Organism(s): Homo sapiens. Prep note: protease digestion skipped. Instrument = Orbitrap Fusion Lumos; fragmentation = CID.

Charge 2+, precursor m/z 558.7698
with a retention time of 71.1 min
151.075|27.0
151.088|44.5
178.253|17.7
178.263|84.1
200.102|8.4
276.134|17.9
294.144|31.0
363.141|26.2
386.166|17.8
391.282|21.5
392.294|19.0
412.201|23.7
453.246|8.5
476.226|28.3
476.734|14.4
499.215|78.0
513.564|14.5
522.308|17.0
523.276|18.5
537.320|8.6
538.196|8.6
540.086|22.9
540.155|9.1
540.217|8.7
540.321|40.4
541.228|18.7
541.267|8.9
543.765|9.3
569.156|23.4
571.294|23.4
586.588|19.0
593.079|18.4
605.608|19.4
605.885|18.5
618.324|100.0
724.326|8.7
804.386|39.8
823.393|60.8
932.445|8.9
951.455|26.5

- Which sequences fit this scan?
  (+42.01)-AAQGEPQVQF [near certain, 99%]

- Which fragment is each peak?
  294.14: y2, 618.32: y5, 804.39: y7, 932.45: y8, 499.22: b5, 724.33: b7, 823.39: b8, 951.46: b9, 276.13: y2-H2O, 386.17: AQGE internal, 453.25: PQVQ internal

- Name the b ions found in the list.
  b5, b7, b8 and b9.

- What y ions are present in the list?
  y2, y5, y7 and y8.